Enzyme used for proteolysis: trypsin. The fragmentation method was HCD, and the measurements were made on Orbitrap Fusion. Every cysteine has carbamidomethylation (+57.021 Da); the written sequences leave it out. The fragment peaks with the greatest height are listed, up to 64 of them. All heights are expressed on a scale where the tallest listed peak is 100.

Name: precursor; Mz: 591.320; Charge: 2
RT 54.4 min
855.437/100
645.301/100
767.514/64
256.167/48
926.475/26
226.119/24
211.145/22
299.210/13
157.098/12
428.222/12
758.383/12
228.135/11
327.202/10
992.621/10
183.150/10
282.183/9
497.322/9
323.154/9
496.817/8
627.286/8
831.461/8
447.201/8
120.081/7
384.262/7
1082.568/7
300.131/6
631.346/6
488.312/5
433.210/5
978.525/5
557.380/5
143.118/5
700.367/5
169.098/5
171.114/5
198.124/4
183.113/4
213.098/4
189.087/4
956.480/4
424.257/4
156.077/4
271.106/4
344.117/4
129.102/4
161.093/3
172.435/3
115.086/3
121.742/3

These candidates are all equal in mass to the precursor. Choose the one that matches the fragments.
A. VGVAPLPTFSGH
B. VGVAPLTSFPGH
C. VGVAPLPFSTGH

Option A: VGVAPLPTFSGH.

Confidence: 0.99
Ions assigned: y8 = 855.44; y6 = 645.30; b3 = 256.17; y9 = 926.48; internal PL = 211.15; a4 = 299.21; b2 = 157.10; y8^2 = 428.22; y7 = 758.38; internal GVA = 228.14; b4 = 327.20; internal PL-CO = 183.15; internal APL = 282.18; y6^2 = 323.15; y6-H2O = 627.29; y4 = 447.20; Imm-F = 120.08; y11 = 1082.57; y3 = 300.13; internal PTFS = 433.21; internal VA-CO = 143.12; internal AP = 169.10; internal VA = 171.11; y2 = 213.10; b5 = 424.26; y1 = 156.08; a2 = 129.10